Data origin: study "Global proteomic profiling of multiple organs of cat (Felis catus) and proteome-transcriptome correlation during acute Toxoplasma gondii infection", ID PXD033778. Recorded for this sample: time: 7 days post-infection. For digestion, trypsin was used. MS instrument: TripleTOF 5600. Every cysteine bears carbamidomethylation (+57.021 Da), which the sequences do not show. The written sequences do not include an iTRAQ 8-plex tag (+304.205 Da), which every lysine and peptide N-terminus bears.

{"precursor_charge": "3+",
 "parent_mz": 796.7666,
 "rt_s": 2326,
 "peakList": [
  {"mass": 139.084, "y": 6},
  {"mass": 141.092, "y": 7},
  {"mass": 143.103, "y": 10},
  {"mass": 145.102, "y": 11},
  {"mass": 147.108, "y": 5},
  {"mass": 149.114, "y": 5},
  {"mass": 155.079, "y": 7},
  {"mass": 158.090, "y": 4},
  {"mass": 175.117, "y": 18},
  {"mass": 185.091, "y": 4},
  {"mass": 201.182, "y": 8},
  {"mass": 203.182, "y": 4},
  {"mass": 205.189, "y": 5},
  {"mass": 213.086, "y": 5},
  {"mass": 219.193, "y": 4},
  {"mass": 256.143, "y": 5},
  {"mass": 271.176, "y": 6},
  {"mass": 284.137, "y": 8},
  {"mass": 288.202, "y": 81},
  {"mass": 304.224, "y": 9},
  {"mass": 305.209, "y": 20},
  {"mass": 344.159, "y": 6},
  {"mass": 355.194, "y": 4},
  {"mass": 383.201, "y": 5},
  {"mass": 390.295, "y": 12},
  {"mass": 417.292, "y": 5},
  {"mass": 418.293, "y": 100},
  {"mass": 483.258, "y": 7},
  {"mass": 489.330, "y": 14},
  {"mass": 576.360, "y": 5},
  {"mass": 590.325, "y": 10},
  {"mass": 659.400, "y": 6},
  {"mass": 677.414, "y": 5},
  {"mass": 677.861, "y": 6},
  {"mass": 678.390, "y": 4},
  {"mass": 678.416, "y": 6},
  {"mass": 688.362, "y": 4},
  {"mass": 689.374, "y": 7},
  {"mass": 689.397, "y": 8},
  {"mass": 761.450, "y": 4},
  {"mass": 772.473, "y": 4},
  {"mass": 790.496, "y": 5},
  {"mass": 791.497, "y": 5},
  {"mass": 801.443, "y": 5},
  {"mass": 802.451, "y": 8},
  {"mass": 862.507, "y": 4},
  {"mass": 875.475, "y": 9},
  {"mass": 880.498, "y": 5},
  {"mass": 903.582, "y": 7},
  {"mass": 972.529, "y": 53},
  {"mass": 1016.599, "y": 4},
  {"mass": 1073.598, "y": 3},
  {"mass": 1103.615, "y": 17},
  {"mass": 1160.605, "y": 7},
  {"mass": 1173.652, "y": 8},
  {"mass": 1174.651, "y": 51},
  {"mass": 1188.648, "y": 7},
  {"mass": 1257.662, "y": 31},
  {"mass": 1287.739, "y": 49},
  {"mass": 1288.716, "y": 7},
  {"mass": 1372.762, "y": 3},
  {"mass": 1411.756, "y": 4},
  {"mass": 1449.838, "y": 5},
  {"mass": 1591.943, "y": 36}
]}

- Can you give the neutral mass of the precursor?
  2387.278 Da, the result of (m/z minus 1.00728) times 3.

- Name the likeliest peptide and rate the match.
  {"LPYTTPGPPSTPWVTNVTR": "99%"}

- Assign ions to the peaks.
  158.090 y1-NH3; 175.117 y1; 390.295 a1; 418.293 b1; 590.325 y5; 677.861 y12^2; 678.416 b3; 689.397 y6; 761.450 b4-H2O; 862.507 b5-H2O; 875.475 y7; 880.498 b5; 972.529 y8; 1160.605 y10; 1257.662 y11; 1411.756 y13
Probable co-eluting peptide: IASTILTSPDLR, charge 2, m/z 795.97; its peaks: 288.202 y2; 677.414 b4; 688.362 y6; 790.496 b5; 801.443 y7; 903.582 b6; 1173.652 y11